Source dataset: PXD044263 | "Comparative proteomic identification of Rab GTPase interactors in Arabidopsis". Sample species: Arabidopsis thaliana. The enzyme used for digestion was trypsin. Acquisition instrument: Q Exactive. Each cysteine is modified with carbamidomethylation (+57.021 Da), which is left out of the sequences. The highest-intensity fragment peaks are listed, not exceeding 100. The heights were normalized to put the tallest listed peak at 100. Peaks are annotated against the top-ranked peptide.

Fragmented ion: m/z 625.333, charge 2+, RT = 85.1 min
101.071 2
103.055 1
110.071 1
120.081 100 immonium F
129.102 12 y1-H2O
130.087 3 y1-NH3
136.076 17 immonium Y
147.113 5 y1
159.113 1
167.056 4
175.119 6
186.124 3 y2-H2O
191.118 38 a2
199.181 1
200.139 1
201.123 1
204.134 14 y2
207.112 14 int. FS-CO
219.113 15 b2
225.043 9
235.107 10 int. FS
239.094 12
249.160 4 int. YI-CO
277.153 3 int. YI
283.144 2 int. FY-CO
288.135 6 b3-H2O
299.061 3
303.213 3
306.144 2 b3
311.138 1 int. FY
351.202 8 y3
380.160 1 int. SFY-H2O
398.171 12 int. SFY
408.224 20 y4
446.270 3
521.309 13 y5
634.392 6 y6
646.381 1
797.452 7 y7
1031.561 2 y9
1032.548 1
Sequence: AFSFYIIGFGK [almost certain, 99%]
Calculated mass: 1248.6543 Da
Share of listed intensity explained: 86%
Stretches of unproven order: A1-F2